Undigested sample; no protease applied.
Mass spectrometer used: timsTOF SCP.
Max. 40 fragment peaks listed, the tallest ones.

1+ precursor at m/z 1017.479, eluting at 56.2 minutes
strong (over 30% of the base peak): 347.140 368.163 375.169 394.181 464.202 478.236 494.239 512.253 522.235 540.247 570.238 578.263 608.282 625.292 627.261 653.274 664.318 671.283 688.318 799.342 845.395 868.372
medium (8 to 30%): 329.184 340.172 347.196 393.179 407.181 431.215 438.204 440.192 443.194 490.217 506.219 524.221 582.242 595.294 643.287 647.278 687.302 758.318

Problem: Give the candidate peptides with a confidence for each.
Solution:
* TAYGFMQSI | 0.99

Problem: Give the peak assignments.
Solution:
b6-H2O 653.27
b5 540.25
b7 799.34
b5-H2O 522.24
a5 512.25
int. MQS 347.14
y7 845.40
b6 671.28
y4 478.24
b4-H2O 375.17
y5 625.29
b8-H2O 868.37
int. YGF 368.16
y5-NH3 608.28
int. GFMQ 464.20
y6-H2O 664.32
b4 393.18
int. FMQ 407.18
y3 347.20
y3-H2O 329.18
a6 643.29

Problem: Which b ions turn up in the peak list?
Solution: b4, b5, b6 and b7.

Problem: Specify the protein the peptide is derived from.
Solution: Lysosomal dipeptide transporter MFSD1 (MFSD1, Q9H3U5), residues 388 to 396.